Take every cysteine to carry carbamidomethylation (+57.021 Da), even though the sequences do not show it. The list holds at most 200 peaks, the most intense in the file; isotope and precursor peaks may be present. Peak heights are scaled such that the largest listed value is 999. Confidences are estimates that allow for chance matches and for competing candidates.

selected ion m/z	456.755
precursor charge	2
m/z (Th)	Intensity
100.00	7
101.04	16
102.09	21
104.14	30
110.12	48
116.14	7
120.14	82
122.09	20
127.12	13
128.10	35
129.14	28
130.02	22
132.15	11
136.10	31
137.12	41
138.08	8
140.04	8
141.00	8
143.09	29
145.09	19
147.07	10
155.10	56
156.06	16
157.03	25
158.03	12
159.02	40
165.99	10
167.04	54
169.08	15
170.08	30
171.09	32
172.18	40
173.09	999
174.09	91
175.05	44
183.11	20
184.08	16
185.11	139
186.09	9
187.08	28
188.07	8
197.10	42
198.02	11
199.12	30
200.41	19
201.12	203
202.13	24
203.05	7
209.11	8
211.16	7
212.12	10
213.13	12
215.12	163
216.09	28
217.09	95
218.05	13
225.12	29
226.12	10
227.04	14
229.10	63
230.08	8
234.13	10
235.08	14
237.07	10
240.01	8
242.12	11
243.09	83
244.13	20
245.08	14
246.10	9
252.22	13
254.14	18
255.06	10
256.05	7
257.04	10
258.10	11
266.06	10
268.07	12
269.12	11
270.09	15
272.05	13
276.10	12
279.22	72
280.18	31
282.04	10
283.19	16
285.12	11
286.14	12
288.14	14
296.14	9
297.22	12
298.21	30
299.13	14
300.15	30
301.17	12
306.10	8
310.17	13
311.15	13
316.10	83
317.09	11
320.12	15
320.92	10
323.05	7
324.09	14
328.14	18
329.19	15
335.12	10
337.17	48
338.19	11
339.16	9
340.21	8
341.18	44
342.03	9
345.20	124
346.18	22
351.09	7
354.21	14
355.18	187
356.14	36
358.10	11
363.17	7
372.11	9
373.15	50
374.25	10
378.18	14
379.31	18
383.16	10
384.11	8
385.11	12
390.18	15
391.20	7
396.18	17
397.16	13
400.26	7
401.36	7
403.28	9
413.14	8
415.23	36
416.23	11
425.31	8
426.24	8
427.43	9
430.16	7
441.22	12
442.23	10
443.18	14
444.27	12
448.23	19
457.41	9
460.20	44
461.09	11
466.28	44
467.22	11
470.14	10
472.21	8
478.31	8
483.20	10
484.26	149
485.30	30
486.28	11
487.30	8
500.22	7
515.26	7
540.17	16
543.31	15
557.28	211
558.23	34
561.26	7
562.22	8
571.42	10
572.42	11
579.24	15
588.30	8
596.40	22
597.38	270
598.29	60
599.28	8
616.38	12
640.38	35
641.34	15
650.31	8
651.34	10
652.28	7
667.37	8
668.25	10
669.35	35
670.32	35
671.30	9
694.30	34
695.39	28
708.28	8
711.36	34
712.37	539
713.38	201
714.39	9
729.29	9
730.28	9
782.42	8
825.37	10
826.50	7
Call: SLDLEGLR[Label:13C(6)15N(4)]
Reliability: very strong, 99%
PTMs: a heavy SILAC label on R8; Chemical formula: C32[13C]6H67N7[15N]4O14; Share of listed intensity explained: 46%; Backbone bonds with an ion: 5 of 7; Protein match: Integrator complex assembly factor BRAT1 (BRAT1, Q6PJG6); Residues: 778-785; Protein's organism: Homo sapiens; Precursor neutral mass: 911.495 Da; Residues whose order the peaks leave open: S1-L2, G6-L7
Ion assignments: a2 (173.09), y6 (712.37), y5 (597.38), b2 (201.12), y6 isotope (713.38), y3 (355.18), y4 (484.26), y1 (185.11), b3 (316.10), y4^2 (243.09), y5 isotope (598.29), y3-18 (337.17), y4-18 (466.28), y3 isotope (356.14), y6-18 (694.30), y4 isotope (485.30), y4-18 isotope (467.22)

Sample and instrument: The specimen is from Homo sapiens. The spectra were recorded on Orbitrap Fusion. Low-resolution MS/MS; allow 0.5 m/z on fragment masses.